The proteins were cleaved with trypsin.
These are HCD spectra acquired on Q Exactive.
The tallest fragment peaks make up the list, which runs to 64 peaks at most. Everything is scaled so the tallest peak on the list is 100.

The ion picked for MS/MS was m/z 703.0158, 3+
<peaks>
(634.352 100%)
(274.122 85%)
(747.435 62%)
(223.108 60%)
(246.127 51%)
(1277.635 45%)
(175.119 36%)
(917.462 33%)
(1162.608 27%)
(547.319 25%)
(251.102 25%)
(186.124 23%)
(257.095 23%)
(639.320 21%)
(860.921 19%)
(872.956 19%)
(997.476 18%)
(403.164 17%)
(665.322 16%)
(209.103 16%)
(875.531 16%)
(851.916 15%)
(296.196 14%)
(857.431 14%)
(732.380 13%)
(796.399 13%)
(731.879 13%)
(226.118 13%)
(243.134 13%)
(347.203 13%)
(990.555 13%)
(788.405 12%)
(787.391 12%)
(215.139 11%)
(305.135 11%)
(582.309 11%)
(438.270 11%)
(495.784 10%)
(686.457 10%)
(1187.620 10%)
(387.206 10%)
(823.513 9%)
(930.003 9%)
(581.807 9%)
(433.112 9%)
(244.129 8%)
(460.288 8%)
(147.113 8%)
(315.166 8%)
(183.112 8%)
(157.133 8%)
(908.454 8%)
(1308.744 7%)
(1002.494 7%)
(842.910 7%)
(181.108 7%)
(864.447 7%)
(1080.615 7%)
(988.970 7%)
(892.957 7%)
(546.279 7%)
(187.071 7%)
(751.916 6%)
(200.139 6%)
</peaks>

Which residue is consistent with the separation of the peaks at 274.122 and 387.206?
A difference of 113.084 is observed; it matches leucine or isoleucine (L/I), residue mass 113.084.

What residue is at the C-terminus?
Arginine, i.e. R.

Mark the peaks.
| m/z | ion |
|---|---|
| 175.119 | y1 |
| 186.124 | int GK |
| 187.071 | int EG |
| 215.139 | int LT |
| 243.134 | int LE |
| 244.129 | int KN(+0.98) |
| 246.127 | a2 |
| 274.122 | b2 |
| 315.166 | int EGK |
| 347.203 | y3 |
| 387.206 | b3 |
| 403.164 | int C(+57.02)LE |
| 438.270 | y8++ |
| 460.288 | y4 |
| 495.784 | y9++ |
| 547.319 | y5 |
| 581.807 | y11++ |
| 582.309 | y11++ iso1 |
| 634.352 | y6 |
| 639.320 | y12++ |
| 665.322 | y18+++ |
| 731.879 | y14++ |
| 732.380 | y14++ iso1 |
| 747.435 | y7 |
| 787.391 | y15-H2O++ |
| 796.399 | y15++ |
| 851.916 | y16-H2O++ |
| 860.921 | y16++ |
| 875.531 | y8 |
| 908.454 | y17-H2O++ |
| 917.462 | y17++ |
| 988.970 | y18-NH3++ |
| 990.555 | y9 |
| 997.476 | y18++ |
| 1162.608 | y11 |
| 1277.635 | y12 |

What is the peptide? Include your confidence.
1. IC(+57.02)LEEGKN(+0.98)GDDKLSSLTAR (99%)